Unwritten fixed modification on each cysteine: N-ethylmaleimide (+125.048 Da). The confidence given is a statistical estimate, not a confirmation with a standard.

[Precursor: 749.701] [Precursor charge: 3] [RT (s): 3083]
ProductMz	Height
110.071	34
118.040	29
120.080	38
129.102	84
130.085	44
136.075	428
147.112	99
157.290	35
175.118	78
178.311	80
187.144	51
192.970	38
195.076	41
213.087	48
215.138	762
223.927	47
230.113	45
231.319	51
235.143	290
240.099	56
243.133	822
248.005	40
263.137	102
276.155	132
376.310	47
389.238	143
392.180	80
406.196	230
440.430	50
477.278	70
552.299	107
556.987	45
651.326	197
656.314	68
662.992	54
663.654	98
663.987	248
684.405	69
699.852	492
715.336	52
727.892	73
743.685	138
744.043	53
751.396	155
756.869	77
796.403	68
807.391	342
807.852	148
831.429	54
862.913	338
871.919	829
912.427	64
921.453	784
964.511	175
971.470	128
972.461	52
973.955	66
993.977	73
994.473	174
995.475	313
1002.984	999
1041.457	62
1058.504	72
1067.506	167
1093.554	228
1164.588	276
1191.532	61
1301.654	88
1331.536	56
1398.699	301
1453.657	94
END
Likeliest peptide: LEYVETNPHAEGGVGAAYIEK (about even); alternatively LEYVETNPHAEGGVGAAYLEK (about even)
What each peak is (best match): 147.112 is y1, 276.155 is y2, 389.238 is y3, 552.299 is y4, 751.396 is y7, 964.511 is y10, 1093.554 is y11, 1164.588 is y12, 1301.654 is y13, 651.326 is y13²⁺, 1398.699 is y14, 699.852 is y14²⁺, 756.869 is y15²⁺, 807.391 is y16²⁺, 871.919 is y17²⁺, 921.453 is y18²⁺, 1002.984 is y19²⁺, 1067.506 is y20²⁺, 243.133 is b2, 406.196 is b3, 129.102 is y1-H2O, 130.085 is y1-NH3, 862.913 is y17-H2O²⁺, 993.977 is y19-H2O²⁺, 994.473 is y19-NH3²⁺, 1058.504 is y20-H2O²⁺, 215.138 is a2, 235.143 is int. YV-CO, 263.137 is int. YV, 392.180 is int. EYV, 110.071 is immonium H, 136.075 is immonium Y

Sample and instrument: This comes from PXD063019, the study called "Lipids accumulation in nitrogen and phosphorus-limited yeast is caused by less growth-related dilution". The study's record names Yarrowia lipolytica and Rhodotorula toruloides. Proteins were proteolysed with trypsin. Fragmented using HCD.